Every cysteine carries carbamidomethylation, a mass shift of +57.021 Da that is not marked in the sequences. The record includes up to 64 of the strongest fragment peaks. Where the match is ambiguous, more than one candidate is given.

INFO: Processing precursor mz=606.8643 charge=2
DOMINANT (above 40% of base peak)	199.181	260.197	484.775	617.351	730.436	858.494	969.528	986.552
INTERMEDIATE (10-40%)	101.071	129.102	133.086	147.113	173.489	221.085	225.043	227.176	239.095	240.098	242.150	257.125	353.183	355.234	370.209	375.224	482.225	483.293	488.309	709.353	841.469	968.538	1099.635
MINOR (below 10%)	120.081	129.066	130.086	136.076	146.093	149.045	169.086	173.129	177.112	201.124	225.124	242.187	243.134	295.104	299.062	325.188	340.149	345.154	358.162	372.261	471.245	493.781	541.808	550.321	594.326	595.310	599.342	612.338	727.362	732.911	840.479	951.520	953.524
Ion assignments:
147.11 y1
260.20 y2
375.22 y3
488.31 y4
617.35 y5
730.44 y6
858.49 y7
986.55 y8
493.78 y8^2+
1099.64 y9
550.32 y9^2+
227.18 b2
355.23 b3
483.29 b4
953.52 b8
129.10 y1-H2O
130.09 y1-NH3
242.19 y2-H2O
599.34 y5-H2O
840.48 y7-H2O
841.47 y7-NH3
968.54 y8-H2O
969.53 y8-NH3
484.78 y8-H2O^2+
541.81 y9-NH3^2+
199.18 a2
225.12 int. IE-H2O
242.15 int. LQ
243.13 int. IE
257.13 int. QQ
340.15 int. ELD-H2O
358.16 int. ELD
370.21 int. LQQ
471.25 int. IELD
101.07 imm Q
ID: ILQQIELDLK, near certain
Formula: C55H97N13O17 | Precursor mass error: +1.2 ppm | Share of listed intensity explained: 78% | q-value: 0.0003 | From protein: Eukaryotic initiation factor 4A-I (EIF4A1, P60842) | Neutral mass: 1211.714 Da | Order not fixed by the main ion series: none

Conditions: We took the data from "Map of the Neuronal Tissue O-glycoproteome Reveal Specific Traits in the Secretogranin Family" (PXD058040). The biological material was derived from Homo sapiens. Sample details: strain: SH-SY5Y; material: conditioned culture medium (secretome); genotype: wild type; medium: serum-free RPMI. Proteins were subjected to digestion with trypsin. Tandem mass spectra were obtained on Orbitrap Fusion by means of HCD fragmentation.